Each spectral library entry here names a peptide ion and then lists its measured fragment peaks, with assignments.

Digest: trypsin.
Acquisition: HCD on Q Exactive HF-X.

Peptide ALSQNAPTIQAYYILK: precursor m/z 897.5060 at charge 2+
129.104 ... 9% "y1-H2O" | 130.088 ... 7% "y1-NH3" | 136.077 ... 42% "immonium Y" | 147.115 ... 17% "y1" | 157.135 ... 25% "a2" | 185.131 ... 35% "b2" |
186.090 ... 9% | 211.147 ... 7% | 215.141 ... 9% | 216.101 ... 28% | 233.096 ... 7% | 243.137 ... 11% |
245.080 ... 21% | 251.106 ... 18% | 257.128 ... 8% | 260.200 ... 15% "y2" | 279.101 ... 71% | 298.216 ... 7% |
317.223 ... 11% | 330.143 ... 18% "SQN internal" | 358.165 ... 27% | 373.284 ... 8% "y3" | 401.181 ... 17% "SQNA internal" | 408.145 ... 100% |
418.271 ... 30% | 429.204 ... 16% | 440.261 ... 8% | 468.251 ... 10% | 469.247 ... 8% | 472.222 ... 7% |
475.224 ... 8% | 493.231 ... 10% | 497.241 ... 15% "b5-NH3" | 514.268 ... 9% "b5" | 521.230 ... 23% | 536.351 ... 14% "y4" |
540.285 ... 7% | 547.322 ... 20% | 564.272 ... 7% | 567.295 ... 7% "b6-H2O" | 568.281 ... 11% "b6-NH3" | 585.307 ... 20% "b6" |
592.269 ... 10% | 605.354 ... 7% "y10(2+)" | 660.402 ... 26% | 674.359 ... 7% "PTIQAY internal" | 699.419 ... 9% "y5" | 770.461 ... 9% "y6" |
773.487 ... 16% | 837.426 ... 9% | 899.524 ... 6% | 902.531 ... 17% | 950.513 ... 8% | 1003.579 ... 31% |
1090.613 ... 44% | 1186.646 ... 7% | 1187.632 ... 11% | 1204.656 ... 70% | 1209.702 ... 85% "y10" | 1258.670 ... 12% |
1275.695 ... 70% | 1280.741 ... 17% "y11" | 1388.780 ... 14% | 1394.787 ... 12% "y12"
Match confidence: almost certain, 99%

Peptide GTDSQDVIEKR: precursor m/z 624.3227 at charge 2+
110.073 ... 7% | 112.088 ... 6% "immonium R-NH3" | 113.072 ... 10% | 123.057 ... 6% | 129.104 ... 16% | 131.083 ... 28% "a2" |
136.063 ... 11% | 136.076 ... 6% | 141.067 ... 22% "b2-H2O" | 147.115 ... 9% | 159.079 ... 31% "b2" | 167.392 ... 5% |
175.074 ... 6% "DS-CO internal" | 175.121 ... 45% "y1" | 203.068 ... 12% "DS internal" | 216.101 ... 10% "SQ internal" | 217.121 ... 11% | 230.129 ... 6% |
256.096 ... 33% "b3-H2O" | 274.108 ... 15% "b3" | 300.919 ... 10% | 300.959 ... 9% | 303.218 ... 60% "y2" | 304.163 ... 6% |
316.118 ... 6% | 331.129 ... 13% "DSQ internal" | 343.129 ... 10% "b4-H2O" | 360.160 ... 5% | 361.140 ... 23% "b4" | 378.167 ... 5% |
418.002 ... 10% | 432.262 ... 39% "y3" | 435.250 ... 7% "y7-H2O(2+)" | 435.742 ... 6% "y7-NH3(2+)" | 444.255 ... 8% "y7(2+)" | 446.159 ... 6% "DSQD internal" |
461.246 ... 8% | 487.773 ... 73% "y8(2+)" | 532.193 ... 10% | 536.283 ... 10% "y9-H2O(2+)" | 545.280 ... 21% "y9(2+)" | 545.365 ... 47% |
545.789 ... 19% | 546.351 ... 9% | 569.197 ... 6% | 584.794 ... 9% | 587.211 ... 5% "b6-NH3" | 595.813 ... 19% "y10(2+)" |
604.226 ... 9% "b6" | 606.311 ... 9% | 606.805 ... 17% | 615.316 ... 45% "p-H2O(2+)" | 618.334 ... 7% | 644.418 ... 47% "y5" |
685.291 ... 5% "b7-H2O" | 703.302 ... 10% "b7" | 741.439 ... 5% "y6-H2O" | 759.444 ... 100% "y6" | 788.388 ... 8% | 870.481 ... 12% "y7-NH3" |
887.501 ... 31% "y7" | 974.544 ... 34% "y8" | 1072.540 ... 6% "y9-NH3" | 1089.574 ... 31% "y9"
Match confidence: almost certain, 99%